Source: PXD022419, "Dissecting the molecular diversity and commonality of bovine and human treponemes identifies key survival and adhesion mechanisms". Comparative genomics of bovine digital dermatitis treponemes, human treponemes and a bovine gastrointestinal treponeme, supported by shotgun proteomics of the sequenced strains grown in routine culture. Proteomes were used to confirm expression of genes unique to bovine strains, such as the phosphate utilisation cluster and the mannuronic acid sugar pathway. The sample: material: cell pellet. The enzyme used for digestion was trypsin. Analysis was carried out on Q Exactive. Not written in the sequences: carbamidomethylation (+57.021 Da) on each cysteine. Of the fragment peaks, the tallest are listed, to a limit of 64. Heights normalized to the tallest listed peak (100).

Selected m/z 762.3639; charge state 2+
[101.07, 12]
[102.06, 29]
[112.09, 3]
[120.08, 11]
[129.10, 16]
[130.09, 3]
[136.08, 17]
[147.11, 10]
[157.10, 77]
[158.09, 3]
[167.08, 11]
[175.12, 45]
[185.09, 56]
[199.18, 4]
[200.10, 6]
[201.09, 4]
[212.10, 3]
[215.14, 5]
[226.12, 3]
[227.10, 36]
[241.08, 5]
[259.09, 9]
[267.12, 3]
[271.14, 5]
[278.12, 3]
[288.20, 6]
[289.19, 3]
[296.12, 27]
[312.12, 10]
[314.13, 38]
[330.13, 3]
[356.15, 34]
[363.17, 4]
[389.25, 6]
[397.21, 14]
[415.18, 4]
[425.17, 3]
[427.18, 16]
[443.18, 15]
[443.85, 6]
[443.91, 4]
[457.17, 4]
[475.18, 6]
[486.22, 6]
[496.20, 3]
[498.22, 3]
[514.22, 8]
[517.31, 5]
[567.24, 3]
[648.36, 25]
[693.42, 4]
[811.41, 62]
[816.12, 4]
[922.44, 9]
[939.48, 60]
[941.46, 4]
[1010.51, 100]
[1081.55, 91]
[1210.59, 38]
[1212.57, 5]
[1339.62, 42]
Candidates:
  SPEEAAQYMQTIR, firm
PTMs: none | Precursor error: +3.1 ppm | Intensity explained: 91% | Cleavages seen: 11 of 12 | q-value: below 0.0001 | Observed mass: 1522.713 Da
Fragment annotation:
y1	175.12
y2	288.20
y3	389.25
y4	517.31
y5	648.36
y6	811.41
y7	939.48
y8	1010.51
y9	1081.55
y10	1210.59
y11	1339.62
b2	185.09
b3	314.13
b4	443.18
b5	514.22
y1-NH3	158.09
y6-H2O^2	397.21
y7-NH3	922.44
b2-H2O	167.08
b3-H2O	296.12
b4-H2O	425.17
b5-H2O	496.20
b6-H2O	567.24
a2	157.10
a5	486.22
int AQ	200.10
int EA	201.09
int TI	215.14
int PE	227.10
int EE-H2O	241.08
int EE	259.09
int AAQ	271.14
int EEA-H2O	312.12
int EEA	330.13
int PEE	356.15
int AQY	363.17
int PEEA	427.18
int PEEAA	498.22
imm Q	101.07
imm E	102.06
imm R-NH3	112.09
imm Y	136.08